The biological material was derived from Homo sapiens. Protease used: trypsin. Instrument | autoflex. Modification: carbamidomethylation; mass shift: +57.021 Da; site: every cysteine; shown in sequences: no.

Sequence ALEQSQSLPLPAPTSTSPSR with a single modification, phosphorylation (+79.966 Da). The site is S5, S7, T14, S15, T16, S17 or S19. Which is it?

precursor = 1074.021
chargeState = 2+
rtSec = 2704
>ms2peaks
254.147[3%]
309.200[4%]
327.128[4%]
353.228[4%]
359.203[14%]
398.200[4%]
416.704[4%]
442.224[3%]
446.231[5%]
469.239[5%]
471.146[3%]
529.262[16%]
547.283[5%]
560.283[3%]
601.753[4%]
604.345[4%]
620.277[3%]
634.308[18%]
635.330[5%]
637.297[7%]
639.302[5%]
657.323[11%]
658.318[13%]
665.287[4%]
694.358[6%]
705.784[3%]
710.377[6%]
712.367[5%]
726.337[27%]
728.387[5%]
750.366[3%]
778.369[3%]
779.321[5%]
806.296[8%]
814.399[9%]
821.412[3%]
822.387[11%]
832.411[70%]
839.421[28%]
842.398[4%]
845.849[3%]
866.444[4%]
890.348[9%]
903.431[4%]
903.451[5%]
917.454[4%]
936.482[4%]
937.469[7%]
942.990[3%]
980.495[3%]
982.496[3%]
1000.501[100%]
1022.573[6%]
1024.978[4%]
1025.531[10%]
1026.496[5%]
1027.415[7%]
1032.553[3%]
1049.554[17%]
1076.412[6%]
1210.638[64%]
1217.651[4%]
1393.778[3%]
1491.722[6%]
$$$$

The site is S7, and the peptide is written ALEQSQS(+79.97)LPLPAPTSTSPSR. The ion evidence from b5 at 529.262 and b6 at 657.323 matches a modified S7 and not a modification on S5. Placement on S7 fits y8 at 832.411, y10 at 1000.501 and y12 at 1210.638; placement on T14 does not. The ions y8 at 832.411, y10 at 1000.501 and y12 at 1210.638 fit S7 and not S15.

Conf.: 98%
Peaks accounted for:
359.20,y3
442.22,b4
446.23,y4
529.26,b5
547.28,y5
634.31,y6
639.30,b6-H2O
657.32,b6
726.34,b7-H3PO4
806.30,b7-H2O
814.40,y8-H2O
832.41,y8
839.42,b8-H3PO4
903.45,y9
917.45,y17^2
936.48,b9-H3PO4
982.50,y10-H2O
1000.50,y10
1049.55,b10-H3PO4
1210.64,y12
1217.65,b12-H3PO4